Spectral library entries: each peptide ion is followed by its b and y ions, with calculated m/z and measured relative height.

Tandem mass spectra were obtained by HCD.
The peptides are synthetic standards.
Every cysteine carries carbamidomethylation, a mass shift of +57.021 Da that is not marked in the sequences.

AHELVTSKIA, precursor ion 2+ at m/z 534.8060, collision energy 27
- 203.1390 33% y2
- 209.1033 73% b2
- 331.2340 5% y3
- 338.1459 40% b3
- 418.2660 6% y4
- 433.7402 34% b8++
- 451.2299 26% b4
- 490.2822 100% b9++
- 499.2875 31% y9++
- 519.3137 19% y5
- 550.2984 36% b5
- 618.3821 13% y6
- 651.3461 16% b6
- 731.4662 20% y7
- 738.3781 25% b7
- 860.5088 51% y8
- 866.4730 50% b8

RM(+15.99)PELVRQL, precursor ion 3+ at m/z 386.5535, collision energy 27
- 132.1019 24% y1
- 152.5755 5% b2++
- 265.6232 10% b4++
- 304.1438 100% b2
- 416.2616 41% y3
- 449.7500 7% b7++
- 513.7793 9% b8++
- 515.3300 87% y4
- 530.2391 58% b4
- 628.4141 73% y5
- 643.3232 21% b5
- 757.4567 4% y6

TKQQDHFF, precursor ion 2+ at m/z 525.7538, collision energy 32
- 166.0863 29% y1
- 230.1499 87% b2
- 313.1547 74% y2
- 358.2085 39% b3
- 369.6801 69% b6++
- 443.2143 33% b7++
- 450.2136 39% y3
- 475.2299 33% y7++
- 565.2405 39% y4
- 601.2940 30% b5
- 693.2991 40% y5
- 738.3529 100% b6
- 821.3577 91% y6